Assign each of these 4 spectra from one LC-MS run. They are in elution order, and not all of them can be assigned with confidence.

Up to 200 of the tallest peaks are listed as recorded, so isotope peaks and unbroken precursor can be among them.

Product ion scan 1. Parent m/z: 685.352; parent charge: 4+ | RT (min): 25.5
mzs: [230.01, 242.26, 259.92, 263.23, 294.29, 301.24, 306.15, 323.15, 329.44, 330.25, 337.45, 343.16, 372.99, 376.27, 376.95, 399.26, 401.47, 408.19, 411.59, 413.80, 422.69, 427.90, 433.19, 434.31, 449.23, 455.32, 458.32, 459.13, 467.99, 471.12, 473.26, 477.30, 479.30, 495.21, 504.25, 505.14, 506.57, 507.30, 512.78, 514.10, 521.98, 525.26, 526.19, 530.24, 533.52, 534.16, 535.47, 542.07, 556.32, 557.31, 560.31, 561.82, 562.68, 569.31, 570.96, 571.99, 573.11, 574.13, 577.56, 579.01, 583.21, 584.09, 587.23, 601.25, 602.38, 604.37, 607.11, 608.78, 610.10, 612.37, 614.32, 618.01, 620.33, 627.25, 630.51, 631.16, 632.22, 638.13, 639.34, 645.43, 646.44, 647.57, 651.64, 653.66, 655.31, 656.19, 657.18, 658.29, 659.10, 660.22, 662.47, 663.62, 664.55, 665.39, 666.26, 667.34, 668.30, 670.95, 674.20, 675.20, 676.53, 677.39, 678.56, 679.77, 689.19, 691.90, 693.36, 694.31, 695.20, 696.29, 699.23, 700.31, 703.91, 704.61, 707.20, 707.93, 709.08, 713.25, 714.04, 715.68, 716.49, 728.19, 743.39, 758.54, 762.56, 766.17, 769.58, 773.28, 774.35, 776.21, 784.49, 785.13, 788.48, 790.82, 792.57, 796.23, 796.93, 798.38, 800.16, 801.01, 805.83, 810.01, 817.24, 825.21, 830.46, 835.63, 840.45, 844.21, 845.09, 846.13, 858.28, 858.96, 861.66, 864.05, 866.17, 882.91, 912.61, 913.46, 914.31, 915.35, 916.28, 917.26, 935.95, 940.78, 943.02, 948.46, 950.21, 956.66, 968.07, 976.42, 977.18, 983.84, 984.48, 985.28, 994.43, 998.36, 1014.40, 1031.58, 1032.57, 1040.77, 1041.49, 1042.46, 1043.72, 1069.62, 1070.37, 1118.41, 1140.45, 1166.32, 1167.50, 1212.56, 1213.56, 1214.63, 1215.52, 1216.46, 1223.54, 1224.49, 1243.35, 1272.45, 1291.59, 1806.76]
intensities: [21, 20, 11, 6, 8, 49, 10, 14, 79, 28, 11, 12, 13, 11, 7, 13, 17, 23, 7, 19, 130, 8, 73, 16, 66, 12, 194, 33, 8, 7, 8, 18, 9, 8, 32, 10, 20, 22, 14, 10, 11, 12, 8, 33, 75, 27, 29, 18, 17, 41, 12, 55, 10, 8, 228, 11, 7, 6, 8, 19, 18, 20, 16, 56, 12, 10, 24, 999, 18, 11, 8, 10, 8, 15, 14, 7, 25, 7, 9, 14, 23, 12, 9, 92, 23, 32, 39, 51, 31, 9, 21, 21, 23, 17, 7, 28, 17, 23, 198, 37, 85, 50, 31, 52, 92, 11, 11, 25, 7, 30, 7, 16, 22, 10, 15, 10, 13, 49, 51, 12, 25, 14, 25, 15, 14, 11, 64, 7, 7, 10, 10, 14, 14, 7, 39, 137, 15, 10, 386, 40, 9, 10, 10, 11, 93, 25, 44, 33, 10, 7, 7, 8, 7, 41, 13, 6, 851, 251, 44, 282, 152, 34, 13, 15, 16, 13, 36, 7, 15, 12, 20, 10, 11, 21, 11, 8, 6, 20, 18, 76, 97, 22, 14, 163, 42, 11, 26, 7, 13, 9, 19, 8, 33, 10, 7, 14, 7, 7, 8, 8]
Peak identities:
608.78,y18³⁺
912.61,y18²⁺
800.16,y15²⁺
915.35,b8
674.20,b5
458.32,b8²⁺
1069.62,b22²⁺
916.28,b8 13C
422.69,b7²⁺
1041.49,b21²⁺ or a10
689.19,y21³⁺
433.19,y2
601.25,y4
658.29,y5
301.24,y4²⁺
864.05,y17²⁺
657.18,b5-NH3
675.20,b5 13C
530.24,b3
844.21,b7
504.25,y3
1140.45,b11
743.39,y14²⁺
434.31,y2 13C
602.38,y4 13C
505.14,y3 13C
845.09,b7 13C
Interpretation: (tmt)-GENGSP(ox)GAPGAP(ox)GHP(ox)GPP(ox)GPVGPAGK(tmt)
How sure: 0.65
Neutral mass: 2737.379 Da

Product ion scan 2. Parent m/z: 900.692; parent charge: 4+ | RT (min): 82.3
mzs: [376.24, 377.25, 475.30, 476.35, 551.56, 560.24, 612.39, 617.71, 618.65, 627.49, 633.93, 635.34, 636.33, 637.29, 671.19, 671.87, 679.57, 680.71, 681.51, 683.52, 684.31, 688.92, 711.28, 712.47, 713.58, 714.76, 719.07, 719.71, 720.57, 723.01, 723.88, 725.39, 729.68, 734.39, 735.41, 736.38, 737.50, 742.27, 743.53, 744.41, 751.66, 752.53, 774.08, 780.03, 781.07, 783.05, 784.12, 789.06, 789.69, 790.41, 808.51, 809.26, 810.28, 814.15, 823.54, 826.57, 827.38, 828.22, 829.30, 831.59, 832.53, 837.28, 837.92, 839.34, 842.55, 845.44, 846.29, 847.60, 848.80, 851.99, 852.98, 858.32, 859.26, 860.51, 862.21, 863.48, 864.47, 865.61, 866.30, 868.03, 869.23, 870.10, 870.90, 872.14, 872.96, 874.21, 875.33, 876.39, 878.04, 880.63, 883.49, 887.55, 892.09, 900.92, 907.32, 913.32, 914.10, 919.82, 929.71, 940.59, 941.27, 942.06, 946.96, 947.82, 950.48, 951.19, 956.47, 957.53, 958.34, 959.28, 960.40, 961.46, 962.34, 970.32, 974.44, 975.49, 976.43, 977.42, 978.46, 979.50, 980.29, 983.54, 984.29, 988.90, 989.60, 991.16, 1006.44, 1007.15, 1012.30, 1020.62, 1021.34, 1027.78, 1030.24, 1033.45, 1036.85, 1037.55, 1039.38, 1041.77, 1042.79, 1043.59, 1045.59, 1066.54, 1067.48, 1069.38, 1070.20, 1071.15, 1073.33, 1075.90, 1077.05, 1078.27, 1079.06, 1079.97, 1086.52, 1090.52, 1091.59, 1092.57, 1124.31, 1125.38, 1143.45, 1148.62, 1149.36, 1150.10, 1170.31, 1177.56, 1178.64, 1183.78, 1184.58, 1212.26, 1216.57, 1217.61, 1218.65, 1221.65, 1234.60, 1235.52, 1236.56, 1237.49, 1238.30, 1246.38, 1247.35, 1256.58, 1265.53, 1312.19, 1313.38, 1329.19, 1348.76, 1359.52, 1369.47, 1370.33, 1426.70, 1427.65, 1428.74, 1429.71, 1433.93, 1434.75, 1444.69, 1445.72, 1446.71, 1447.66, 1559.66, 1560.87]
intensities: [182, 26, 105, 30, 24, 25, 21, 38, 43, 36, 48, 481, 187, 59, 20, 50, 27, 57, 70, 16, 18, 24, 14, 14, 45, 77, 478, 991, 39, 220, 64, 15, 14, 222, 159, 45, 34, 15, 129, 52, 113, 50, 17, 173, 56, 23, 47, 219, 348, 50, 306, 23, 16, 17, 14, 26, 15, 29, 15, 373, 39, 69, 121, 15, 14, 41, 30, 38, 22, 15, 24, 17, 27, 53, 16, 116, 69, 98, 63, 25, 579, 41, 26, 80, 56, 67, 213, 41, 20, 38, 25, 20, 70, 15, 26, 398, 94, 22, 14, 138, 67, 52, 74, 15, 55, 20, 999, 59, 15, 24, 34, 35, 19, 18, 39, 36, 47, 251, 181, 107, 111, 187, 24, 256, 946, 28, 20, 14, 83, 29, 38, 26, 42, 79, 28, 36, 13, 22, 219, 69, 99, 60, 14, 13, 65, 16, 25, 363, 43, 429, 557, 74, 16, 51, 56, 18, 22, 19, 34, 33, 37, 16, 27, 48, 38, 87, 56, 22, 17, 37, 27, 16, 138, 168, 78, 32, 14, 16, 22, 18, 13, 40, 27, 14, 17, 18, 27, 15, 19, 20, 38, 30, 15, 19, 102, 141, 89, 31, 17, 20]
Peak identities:
635.34,y3
719.07,b16³⁺
1078.27,b16²⁺
808.51,b19³⁺
988.90,b24³⁺
977.42,y6
734.39,y4
723.01,y11²⁺
789.06,b18³⁺
636.33,y3 13C
376.24,y1
978.46,y6 13C
1234.60,y9
940.59,b14²⁺
743.53,b11²⁺
863.48,y5
751.66,b17³⁺
475.30,y2
1444.69,y11
872.14,b13²⁺
864.47,y5 13C
1090.52,y7
1177.56,y8
1178.64,y8 13C
476.35,y2 13C
377.25,y1 13C
Interpretation: (tmt)-GVSPNYPRPC(cam)QPC(cam)HC(cam)DPIGSLNEVC(cam)VK(tmt) at M+1
How sure: 0.85
Chemical formula: C147[13C]8H246N42[15N]2O46S4
Cleavages seen: 14 of 26
Taxon: Homo sapiens
Neutral mass: 3598.739 Da (M+1 peak)
Order not fixed by the main ion series: G1-Q11, P12-C13, C15-D16

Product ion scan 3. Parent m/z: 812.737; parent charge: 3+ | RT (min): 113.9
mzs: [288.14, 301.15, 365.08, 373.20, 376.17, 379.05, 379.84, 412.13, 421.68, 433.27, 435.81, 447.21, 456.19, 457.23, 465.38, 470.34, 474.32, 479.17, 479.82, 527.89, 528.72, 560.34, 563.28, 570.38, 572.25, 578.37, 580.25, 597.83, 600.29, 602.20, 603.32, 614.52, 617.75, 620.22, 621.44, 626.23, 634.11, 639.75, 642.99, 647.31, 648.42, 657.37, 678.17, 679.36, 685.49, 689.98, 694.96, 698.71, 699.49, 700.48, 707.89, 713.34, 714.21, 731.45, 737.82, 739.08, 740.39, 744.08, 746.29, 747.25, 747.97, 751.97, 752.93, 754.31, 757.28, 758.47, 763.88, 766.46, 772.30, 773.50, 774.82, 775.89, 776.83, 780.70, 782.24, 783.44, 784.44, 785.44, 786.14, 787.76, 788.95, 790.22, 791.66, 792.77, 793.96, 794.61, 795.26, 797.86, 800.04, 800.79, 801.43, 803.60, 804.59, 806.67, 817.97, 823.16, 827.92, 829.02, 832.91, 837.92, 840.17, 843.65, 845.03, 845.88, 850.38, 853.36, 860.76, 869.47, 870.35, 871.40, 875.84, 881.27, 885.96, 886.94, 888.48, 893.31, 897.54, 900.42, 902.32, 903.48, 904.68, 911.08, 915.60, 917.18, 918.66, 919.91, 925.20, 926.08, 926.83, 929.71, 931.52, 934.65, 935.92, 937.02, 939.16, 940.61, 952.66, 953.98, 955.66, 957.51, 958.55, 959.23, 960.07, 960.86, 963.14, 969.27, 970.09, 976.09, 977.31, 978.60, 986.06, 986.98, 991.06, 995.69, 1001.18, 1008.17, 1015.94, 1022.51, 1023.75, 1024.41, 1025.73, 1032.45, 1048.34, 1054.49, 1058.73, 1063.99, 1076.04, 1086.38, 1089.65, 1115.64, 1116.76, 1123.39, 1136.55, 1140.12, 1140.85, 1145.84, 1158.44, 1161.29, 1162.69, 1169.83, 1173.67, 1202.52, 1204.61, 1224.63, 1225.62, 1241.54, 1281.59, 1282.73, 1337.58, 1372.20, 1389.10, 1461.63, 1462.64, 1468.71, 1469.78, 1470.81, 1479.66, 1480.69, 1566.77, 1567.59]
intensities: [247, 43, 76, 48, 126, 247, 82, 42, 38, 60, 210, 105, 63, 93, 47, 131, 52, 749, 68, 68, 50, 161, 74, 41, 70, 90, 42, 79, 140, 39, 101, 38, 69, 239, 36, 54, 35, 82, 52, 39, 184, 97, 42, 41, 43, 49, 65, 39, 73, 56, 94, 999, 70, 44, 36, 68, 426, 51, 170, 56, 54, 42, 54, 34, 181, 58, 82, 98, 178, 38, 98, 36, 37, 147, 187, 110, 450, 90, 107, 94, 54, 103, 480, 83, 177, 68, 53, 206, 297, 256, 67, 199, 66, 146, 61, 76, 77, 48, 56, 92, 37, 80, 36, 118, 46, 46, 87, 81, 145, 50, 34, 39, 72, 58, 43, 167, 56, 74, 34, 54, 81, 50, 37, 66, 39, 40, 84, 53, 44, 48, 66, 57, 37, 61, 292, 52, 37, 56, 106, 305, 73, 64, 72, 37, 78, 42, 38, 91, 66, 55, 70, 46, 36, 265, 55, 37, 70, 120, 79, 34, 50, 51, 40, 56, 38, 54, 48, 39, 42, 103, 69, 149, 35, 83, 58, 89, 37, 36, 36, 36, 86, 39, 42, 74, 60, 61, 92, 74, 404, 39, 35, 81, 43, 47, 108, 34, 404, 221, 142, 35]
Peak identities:
479.17,b8²⁺
740.39,y13²⁺
1479.66,y13
957.51,b8
939.16,b16²⁺
995.69,b17²⁺
1480.69,y13 13C
746.29,y7
560.34,y5
845.88,b14²⁺
447.21,y4
657.37,b5
900.42,b7
958.55,b8 13C
1054.49,b9
747.25,y7 13C
Interpretation: MLRQQRSGPLEAC(cam)YGELGQSR
How sure: 0.99
Chemical formula: C100H166N34O33S2
Cleavages seen: 7 of 20
Taxon: Homo sapiens
Neutral mass: 2435.189 Da
Order not fixed by the main ion series: M1-Q5, R6-S7, L10-Y14, G15-E16, G18-R21

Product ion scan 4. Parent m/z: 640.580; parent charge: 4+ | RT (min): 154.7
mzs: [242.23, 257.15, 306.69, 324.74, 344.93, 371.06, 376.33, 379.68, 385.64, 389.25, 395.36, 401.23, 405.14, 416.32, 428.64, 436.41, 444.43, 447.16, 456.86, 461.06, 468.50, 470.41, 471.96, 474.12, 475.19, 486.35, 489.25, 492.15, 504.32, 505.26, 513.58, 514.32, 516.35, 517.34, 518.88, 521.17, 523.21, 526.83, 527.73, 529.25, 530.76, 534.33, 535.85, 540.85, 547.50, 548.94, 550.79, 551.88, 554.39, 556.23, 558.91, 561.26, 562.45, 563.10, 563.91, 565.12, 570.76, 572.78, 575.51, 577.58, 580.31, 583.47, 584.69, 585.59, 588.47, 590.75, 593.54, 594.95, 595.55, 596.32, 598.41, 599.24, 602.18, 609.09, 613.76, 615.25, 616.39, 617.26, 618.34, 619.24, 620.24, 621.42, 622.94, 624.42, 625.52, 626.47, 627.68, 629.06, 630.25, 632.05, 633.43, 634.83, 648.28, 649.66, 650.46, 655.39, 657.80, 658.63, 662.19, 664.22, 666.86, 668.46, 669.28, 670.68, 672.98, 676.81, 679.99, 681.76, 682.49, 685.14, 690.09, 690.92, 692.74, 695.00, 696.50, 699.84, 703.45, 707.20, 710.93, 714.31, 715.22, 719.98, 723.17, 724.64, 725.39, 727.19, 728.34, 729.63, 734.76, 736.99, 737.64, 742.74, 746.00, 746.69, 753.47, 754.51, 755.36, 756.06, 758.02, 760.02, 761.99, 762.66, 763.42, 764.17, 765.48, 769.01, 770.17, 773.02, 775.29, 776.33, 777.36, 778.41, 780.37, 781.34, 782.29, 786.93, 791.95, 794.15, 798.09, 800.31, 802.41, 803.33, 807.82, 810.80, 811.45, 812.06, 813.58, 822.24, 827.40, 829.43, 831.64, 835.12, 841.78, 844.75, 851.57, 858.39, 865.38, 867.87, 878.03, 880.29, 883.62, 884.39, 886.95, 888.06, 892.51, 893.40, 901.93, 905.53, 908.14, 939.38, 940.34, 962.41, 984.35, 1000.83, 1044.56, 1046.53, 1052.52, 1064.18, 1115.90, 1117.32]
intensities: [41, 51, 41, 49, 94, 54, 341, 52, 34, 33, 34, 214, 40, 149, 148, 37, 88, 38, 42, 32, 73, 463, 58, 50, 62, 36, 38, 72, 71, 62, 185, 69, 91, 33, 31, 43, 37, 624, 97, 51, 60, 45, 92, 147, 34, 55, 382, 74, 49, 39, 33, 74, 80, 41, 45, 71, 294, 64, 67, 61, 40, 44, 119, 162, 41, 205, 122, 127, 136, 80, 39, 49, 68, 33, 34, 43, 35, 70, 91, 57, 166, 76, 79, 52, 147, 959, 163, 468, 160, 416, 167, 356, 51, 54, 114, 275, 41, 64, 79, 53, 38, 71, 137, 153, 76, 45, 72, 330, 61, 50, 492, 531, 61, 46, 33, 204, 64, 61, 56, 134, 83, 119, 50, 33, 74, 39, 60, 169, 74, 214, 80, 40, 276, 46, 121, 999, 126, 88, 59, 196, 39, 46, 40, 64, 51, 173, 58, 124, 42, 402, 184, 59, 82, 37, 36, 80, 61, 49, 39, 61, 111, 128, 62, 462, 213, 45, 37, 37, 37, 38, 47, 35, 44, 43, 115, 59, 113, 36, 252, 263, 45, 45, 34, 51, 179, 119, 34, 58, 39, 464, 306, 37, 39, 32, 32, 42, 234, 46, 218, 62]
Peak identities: no assignments
Interpretation: no reliable match
Neutral mass: 2558.291 Da

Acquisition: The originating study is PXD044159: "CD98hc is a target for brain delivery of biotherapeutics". The sample was obtained from Homo sapiens. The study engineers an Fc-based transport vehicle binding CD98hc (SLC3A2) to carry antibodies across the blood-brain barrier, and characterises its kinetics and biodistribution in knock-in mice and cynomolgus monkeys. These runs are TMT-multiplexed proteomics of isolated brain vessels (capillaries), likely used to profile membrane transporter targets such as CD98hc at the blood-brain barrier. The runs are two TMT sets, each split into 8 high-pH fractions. The digest was prepared with trypsin. Instrument: Orbitrap Fusion; fragmentation: CID. Fragment tolerance: 0.5 m/z.